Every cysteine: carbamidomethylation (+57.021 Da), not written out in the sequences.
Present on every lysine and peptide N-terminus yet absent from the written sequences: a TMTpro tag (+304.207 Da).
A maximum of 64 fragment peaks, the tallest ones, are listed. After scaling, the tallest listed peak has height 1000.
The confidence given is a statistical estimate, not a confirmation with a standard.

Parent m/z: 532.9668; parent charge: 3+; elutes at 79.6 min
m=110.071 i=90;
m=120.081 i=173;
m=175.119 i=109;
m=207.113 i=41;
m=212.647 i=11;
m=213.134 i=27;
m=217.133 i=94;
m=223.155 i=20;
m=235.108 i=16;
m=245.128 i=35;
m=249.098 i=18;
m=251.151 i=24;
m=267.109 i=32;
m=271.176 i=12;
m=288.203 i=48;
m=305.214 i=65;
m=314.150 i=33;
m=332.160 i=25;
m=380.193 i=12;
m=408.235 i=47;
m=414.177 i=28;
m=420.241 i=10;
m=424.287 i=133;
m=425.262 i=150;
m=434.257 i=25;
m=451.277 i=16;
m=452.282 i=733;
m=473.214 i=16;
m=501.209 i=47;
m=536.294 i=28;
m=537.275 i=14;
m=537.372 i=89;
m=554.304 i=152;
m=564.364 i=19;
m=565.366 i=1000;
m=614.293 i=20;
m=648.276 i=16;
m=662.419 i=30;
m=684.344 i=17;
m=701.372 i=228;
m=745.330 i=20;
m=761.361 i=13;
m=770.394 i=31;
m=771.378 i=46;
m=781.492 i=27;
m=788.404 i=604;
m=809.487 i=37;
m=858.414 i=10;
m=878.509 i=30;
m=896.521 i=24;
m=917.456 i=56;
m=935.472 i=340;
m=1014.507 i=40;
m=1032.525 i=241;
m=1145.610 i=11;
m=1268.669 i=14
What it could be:
- FLPFSFEHIR: 99%
Modified residues: only the fixed ones; Mass error: +0.1 ppm; Intensity explained: 97%; Bond coverage: 9 of 9; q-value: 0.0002; Protein: V-type proton ATPase 116 kDa subunit a 1 (Atp6v0a1, P25286); Protein positions: 823-832; Protein's organism: Rattus norvegicus; Measured neutral mass: 1595.879 Da
Explained peaks:
m=110.071 i=90 [imm H];
m=120.081 i=173 [imm F];
m=175.119 i=109 [y1+];
m=207.113 i=41 [int(FS-CO)];
m=212.647 i=11 [n/a];
m=213.134 i=27 [y3++];
m=217.133 i=94 [int(PF-CO)];
m=223.155 i=20 [int(HI-CO)];
m=235.108 i=16 [int(FS)];
m=245.128 i=35 [int(PF)];
m=249.098 i=18 [int(EH-H2O)];
m=251.151 i=24 [int(HI)];
m=267.109 i=32 [int(EH)];
m=271.176 i=12 [y2-NH3+];
m=288.203 i=48 [y2+];
m=305.214 i=65 [tag ion];
m=314.150 i=33 [int(PFS-H2O)];
m=332.160 i=25 [int(PFS)];
m=380.193 i=12 [int(EHI)];
m=408.235 i=47 [y3-NH3+];
m=414.177 i=28 [int(FEH)];
m=420.241 i=10 [n/a];
m=424.287 i=133 [a1+];
m=425.262 i=150 [y3+];
m=434.257 i=25 [n/a];
m=451.277 i=16 [n/a];
m=452.282 i=733 [b1+];
m=473.214 i=16 [n/a];
m=501.209 i=47 [int(SFEH)];
m=536.294 i=28 [y4-H2O+];
m=537.275 i=14 [y4-NH3+];
m=537.372 i=89 [a2+];
m=554.304 i=152 [y4+];
m=564.364 i=19 [n/a];
m=565.366 i=1000 [b2+];
m=614.293 i=20 [n/a];
m=648.276 i=16 [n/a];
m=662.419 i=30 [b3+];
m=684.344 i=17 [y5-NH3+];
m=701.372 i=228 [y5+];
m=745.330 i=20 [int(PFSFEH)];
m=761.361 i=13 [n/a];
m=770.394 i=31 [y6-H2O+];
m=771.378 i=46 [y6-NH3+];
m=781.492 i=27 [a4+];
m=788.404 i=604 [y6+];
m=809.487 i=37 [b4+];
m=858.414 i=10 [n/a];
m=878.509 i=30 [b5-H2O+];
m=896.521 i=24 [b5+];
m=917.456 i=56 [y7-H2O+];
m=935.472 i=340 [y7+];
m=1014.507 i=40 [y8-H2O+];
m=1032.525 i=241 [y8+];
m=1145.610 i=11 [y9+];
m=1268.669 i=14 [n/a]

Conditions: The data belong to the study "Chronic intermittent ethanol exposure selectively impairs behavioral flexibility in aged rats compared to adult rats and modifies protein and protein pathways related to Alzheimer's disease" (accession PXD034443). The sample was prepared from Rattus norvegicus. Recorded for this sample: material: hippocampus; time: young adult (8 weeks old at start); tmt mix: ethanol gavage and water gavage rats; fraction: 22. Cleavage enzyme: trypsin. Spectra from Q Exactive HF.